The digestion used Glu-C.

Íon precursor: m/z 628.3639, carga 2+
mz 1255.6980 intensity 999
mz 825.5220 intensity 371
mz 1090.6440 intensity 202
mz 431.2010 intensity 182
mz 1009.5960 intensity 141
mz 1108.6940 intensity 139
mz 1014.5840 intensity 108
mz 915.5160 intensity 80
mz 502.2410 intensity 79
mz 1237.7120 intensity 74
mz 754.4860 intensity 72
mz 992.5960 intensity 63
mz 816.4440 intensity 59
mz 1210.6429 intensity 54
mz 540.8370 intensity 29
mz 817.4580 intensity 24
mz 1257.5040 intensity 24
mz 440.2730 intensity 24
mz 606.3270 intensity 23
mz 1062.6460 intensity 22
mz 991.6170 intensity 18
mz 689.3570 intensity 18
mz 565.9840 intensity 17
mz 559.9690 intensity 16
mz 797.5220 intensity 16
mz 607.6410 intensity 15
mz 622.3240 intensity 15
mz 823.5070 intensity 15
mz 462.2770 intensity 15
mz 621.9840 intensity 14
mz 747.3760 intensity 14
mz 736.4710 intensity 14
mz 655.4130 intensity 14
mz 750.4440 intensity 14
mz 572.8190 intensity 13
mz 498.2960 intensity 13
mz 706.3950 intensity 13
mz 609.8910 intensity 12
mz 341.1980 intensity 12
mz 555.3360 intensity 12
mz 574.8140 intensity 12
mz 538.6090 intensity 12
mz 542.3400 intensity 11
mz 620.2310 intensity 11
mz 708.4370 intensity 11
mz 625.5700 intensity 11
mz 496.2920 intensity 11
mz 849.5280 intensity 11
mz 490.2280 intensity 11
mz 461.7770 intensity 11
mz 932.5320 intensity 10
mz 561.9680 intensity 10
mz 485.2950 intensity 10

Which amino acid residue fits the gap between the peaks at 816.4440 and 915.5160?
The difference is 99.0720, which corresponds to valine (V), residue mass 99.0684.

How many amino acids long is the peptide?
12 residues in total.

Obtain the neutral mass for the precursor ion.
1254.713 Da = 2 × (m/z − 1.00728).

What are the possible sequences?
1. LQVVKSVAPSVE	99%

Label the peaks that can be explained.
502.2410	y5
816.4440	y8
915.5160	y9
1014.5840	y10
655.4130	b6
754.4860	b7
825.5220	b8
1009.5960	b10
1108.6940	b11
736.4710	b7-H2O
992.5960	b10-NH3
496.2920	b10-H2O++
1090.6440	b11-H2O
797.5220	a8

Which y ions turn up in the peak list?
y5, y8, y9 and y10.

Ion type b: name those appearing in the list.
b6, b7, b8, b10 and b11.

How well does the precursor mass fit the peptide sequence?
The calculated m/z equals 628.3665; accordingly, the error equals -4.1 ppm.